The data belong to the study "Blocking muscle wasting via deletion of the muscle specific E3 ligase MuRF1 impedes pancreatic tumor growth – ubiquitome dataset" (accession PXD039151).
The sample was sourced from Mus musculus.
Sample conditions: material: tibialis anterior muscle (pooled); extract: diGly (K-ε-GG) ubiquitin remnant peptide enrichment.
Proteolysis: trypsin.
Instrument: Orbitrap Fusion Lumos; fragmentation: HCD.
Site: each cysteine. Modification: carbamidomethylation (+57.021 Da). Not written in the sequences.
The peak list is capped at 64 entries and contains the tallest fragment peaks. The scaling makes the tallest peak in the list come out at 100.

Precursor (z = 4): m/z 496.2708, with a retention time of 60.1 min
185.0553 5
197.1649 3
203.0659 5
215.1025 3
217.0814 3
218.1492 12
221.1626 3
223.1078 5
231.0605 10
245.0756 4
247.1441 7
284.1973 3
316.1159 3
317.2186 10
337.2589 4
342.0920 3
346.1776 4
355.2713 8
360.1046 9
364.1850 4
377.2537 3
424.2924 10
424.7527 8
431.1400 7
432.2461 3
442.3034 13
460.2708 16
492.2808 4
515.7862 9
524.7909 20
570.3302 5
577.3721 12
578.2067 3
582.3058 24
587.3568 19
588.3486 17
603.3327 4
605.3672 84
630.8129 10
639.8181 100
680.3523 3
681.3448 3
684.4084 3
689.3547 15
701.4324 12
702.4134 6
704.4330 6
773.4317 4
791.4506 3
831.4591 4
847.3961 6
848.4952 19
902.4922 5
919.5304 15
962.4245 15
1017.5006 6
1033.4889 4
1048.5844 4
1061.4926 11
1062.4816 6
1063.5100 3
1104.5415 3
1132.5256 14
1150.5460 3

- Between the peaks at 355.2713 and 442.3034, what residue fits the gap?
  The spacing comes out at 87.0321. That corresponds to serine (S), residue mass 87.0320.

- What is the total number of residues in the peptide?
  17 amino acid residues.

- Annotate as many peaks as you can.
  218.15 (y2 +AK), 317.22 (y3 +V), 432.25 (y4 +D), 588.35 (y5 +R), 701.43 (y6 +I), 848.50 (y7 +F), 424.75 (y7^2+), 919.53 (y8 +A), 460.27 (y8^2+), 1048.58 (y9 +E), 524.79 (y9^2+), 582.31 (y10^2+ +D), 639.82 (y11^2+ +D), 689.35 (y12^2+ +V), 355.27 (b3 +KLL), 442.30 (b4 +S), 605.37 (b5 +Y), 704.43 (b6 +V), 1063.51 (b9 +DDE), 570.33 (y5-H2O), 684.41 (y6-NH3), 831.46 (y7-NH3), 902.49 (y8-NH3), 515.79 (y9-H2O^2+), 630.81 (y11-H2O^2+), 680.35 (y12-H2O^2+), 337.26 (b3-H2O), 424.29 (b4-H2O), 587.36 (b5-H2O), 577.37 (a5), 203.07 (int(DD-CO)), 215.10 (int(VD)), 217.08 (int(DE-CO)), 231.06 (int(DD)), 245.08 (int(DE)), 316.12 (int(DEA)), 342.09 (int(DDE-H2O)), 346.18 (int(LSY-H2O)), 360.10 (int(DDE)), 364.19 (int(LSY)), 431.14 (int(DDEA))

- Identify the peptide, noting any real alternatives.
  KLLSYVDDEAFIRDVAK
ID confidence: 99%

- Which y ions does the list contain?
  y2, y3, y4, y5, y6, y7, y8, y9, y10, y11 and y12.

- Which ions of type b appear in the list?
  b3, b4, b5, b6 and b9.